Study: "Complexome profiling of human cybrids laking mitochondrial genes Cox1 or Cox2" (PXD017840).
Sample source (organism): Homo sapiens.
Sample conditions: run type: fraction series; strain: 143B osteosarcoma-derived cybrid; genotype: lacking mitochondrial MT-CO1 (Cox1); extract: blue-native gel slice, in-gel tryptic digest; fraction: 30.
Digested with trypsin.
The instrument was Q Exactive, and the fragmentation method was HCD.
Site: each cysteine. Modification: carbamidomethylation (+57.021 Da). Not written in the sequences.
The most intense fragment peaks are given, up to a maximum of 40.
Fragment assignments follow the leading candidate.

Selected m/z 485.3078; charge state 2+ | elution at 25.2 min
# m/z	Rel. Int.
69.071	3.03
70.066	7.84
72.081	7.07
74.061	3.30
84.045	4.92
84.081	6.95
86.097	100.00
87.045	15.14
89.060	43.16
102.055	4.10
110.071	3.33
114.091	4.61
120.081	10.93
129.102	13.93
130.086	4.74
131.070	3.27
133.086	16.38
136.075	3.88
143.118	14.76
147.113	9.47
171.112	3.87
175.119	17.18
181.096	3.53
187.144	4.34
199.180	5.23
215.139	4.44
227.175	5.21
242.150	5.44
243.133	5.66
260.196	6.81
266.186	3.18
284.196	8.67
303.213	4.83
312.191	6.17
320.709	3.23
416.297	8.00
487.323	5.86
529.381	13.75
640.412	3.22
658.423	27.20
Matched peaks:
m/z 86.097: Imm-L/I
m/z 658.423: y_5
m/z 175.119: y_1
m/z 529.381: y_4
m/z 284.196: a_3
m/z 416.297: y_3
m/z 84.081: Imm-K-NH3
m/z 312.191: b_3
m/z 243.133: internal IE
m/z 199.180: internal II-CO
m/z 227.175: internal II
m/z 84.045: Imm-E-H2O
m/z 303.213: y_2
m/z 114.091: a_1
m/z 215.139: internal IE-CO
m/z 102.055: Imm-E
m/z 171.112: a_2
m/z 181.096: b_2-H2O
m/z 320.709: y_5-H2O++
m/z 640.412: y_5-H2O
Interpretation: (+27.99)-IGIEIIKR (prob. 0.85)
Chemical formula: C44H80N12O12
Calculated monoisotopic mass: 968.6019 Da
Explained intensity: 56%
Protein: 60 kDa heat shock protein, mitochondrial (HSPD1, P10809)
Protein positions: 463-470
Taxon: Homo sapiens
Order not fixed by the main ion series: I1-I3